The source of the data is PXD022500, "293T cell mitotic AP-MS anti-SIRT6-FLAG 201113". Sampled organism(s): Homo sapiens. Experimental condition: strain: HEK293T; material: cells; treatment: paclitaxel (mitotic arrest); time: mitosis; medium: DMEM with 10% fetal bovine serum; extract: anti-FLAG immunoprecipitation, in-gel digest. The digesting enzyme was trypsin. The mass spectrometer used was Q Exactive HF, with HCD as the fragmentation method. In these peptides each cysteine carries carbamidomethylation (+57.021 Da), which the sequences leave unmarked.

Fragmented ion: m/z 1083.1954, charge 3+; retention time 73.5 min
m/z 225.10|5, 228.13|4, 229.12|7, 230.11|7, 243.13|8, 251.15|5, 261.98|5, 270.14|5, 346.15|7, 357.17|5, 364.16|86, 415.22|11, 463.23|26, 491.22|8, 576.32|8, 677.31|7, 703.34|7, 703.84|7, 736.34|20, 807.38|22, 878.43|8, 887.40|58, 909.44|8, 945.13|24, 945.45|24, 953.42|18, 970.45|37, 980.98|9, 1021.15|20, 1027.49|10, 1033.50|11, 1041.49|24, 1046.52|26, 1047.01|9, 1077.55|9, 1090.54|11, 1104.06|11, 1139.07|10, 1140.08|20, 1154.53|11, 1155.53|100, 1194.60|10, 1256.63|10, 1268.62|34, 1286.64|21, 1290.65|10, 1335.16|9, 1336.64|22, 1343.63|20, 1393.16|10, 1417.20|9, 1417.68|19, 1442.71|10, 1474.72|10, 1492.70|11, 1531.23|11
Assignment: SVLDFDFEKLCSISLSHINAYACLVCGK isolated at M+1, probability 40%
Observed mass: 3246.564 Da (M+1 peak)
Ions assigned: 225.10 is internal SH, 228.13 is internal IN, 229.12 is internal LD, 251.15 is internal HI, 346.15 is y3-H2O, 364.16 is y3, 415.22 is b4, 463.23 is y4, 491.22 is internal LDFD, 576.32 is y5, 677.31 is b6, 703.34 is y12 2+, 703.84 is y12 2+ M+1, 736.34 is y6, 807.38 is y7, 953.42 is b8, 970.45 is y8, 980.98 is b17-H2O 2+, 1041.49 is y9, 1046.52 is b18 2+, 1139.07 is b20 2+, 1155.53 is y10, 1194.60 is b10, 1268.62 is y11, 1336.64 is b11-H2O, 1474.72 is y13-H2O, 1492.70 is y13